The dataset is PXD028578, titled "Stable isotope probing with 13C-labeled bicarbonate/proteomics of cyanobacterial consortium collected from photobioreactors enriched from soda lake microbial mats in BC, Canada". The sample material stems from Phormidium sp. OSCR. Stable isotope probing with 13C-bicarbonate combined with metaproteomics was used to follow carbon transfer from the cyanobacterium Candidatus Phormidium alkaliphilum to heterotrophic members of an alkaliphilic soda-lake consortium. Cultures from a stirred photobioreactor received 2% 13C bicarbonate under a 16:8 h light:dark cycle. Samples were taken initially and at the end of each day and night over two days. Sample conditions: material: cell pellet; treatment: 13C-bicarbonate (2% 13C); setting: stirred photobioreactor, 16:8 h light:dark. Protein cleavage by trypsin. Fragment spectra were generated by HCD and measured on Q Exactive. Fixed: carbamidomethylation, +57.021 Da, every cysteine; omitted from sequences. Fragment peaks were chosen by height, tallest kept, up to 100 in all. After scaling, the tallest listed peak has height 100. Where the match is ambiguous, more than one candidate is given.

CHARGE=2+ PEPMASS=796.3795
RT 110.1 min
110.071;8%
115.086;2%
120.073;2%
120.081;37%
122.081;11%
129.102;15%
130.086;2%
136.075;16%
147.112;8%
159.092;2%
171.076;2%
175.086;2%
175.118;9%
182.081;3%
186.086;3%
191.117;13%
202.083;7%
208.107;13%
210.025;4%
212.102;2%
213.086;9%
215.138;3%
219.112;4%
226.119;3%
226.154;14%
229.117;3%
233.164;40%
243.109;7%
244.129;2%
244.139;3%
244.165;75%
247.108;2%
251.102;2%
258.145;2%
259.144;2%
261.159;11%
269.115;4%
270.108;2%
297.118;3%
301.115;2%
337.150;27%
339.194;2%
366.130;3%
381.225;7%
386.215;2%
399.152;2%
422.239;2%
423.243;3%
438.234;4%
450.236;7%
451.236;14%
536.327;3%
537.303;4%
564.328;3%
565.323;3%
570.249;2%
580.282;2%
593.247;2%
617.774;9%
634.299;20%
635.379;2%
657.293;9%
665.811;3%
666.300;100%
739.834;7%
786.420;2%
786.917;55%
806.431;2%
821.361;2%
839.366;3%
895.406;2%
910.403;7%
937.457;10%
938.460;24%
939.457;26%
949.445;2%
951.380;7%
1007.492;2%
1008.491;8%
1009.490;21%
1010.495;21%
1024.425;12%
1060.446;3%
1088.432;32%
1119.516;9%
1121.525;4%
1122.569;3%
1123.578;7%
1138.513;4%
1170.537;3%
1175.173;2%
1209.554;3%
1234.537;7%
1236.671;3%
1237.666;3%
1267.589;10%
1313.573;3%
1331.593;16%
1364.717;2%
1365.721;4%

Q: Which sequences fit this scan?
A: IFPN[+0.9840]GEM[+15.9949]EYLHPK
Match probability: 0.99

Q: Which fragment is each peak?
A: 110.071: imm H, 120.081: imm F, 129.102: y1-18, 130.086: y1-17, 136.075: imm Y, 147.112: y1, 226.154: y2-18, 233.164: a2, 244.165: y2, 261.159: b2, 270.108: int PN[+0.9840]G, 381.225: y3, 399.152: int PN[+0.9840]GE, 617.774: y10^2+, 634.299: y11-64^2+, 657.293: y11-18^2+, 666.300: y11^2+, 739.834: y12^2+, 786.420: y6, 1119.516: y9, 1170.537: y10-64, 1234.537: y10, 1267.589: y11-64, 1313.573: y11-18, 1331.593: y11